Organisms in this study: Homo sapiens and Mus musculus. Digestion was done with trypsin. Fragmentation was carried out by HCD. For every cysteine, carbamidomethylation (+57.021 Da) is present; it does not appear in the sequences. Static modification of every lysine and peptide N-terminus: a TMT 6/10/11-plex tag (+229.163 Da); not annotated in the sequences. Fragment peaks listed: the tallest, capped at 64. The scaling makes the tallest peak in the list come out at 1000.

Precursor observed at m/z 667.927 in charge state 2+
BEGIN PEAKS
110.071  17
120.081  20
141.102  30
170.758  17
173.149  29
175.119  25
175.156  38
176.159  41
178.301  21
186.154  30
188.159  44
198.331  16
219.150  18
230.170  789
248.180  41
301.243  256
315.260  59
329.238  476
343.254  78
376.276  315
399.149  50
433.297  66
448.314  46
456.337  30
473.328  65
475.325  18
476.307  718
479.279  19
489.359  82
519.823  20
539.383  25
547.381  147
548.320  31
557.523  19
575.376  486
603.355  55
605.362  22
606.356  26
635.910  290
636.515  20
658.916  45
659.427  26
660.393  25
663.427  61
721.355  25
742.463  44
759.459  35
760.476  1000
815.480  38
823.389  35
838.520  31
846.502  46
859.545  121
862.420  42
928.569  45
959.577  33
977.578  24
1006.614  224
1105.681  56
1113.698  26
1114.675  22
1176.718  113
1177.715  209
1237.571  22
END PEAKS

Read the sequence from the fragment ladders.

Precursor: m/z 667.927; charge: 2+; neutral mass: 1333.839 Da.

y series, C-terminal end first, starting from the mass of water plus a proton (19.018):
y1 376.276: +357.258 = K(+229.16)
y2 489.359: +113.083 = L/I
y4 663.427: +174.068 = a gap consistent with S + S
y5 760.476: +97.049 = P
y6 859.545: +99.069 = V
y7 1006.614: +147.069 = F
Taking the last y ion from MH+ leaves 328.23 = V with the terminal +229.16

b-ion ladder, read starting at the N-terminus, from a single proton (1.007):
b1 329.238: +328.231 = V with the terminal +229.16
b2 476.307: +147.069 = F
b3 575.376: +99.069 = V
b5 759.459: +184.083 = possibly P + S
b7 959.577: +200.118 = possibly L/I + S, or T + V
End of the b ladder to MH+ - H2O: 357.26 = K(+229.16)

The complement of y 663.427 lies 87.03 from b 759.459: S
The complement of y 489.359 lies 87.04 from b 759.459: S

Result: VFVPSSLK, 1333.838 Da (calculated). Note that the steps do not separate L from I.

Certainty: very strong, 99%
Fragment ions: 120.081 F immonium, 230.170 tag ion, 301.243 a1, 329.238 b1, 376.276 y1, 448.314 a2, 476.307 b2, 489.359 y2, 547.381 a3, 575.376 b3, 658.916 precursor-H2O^2, 663.427 y4, 742.463 y5-H2O, 759.459 b5, 760.476 y5, 859.545 y6, 959.577 b7, 1006.614 y7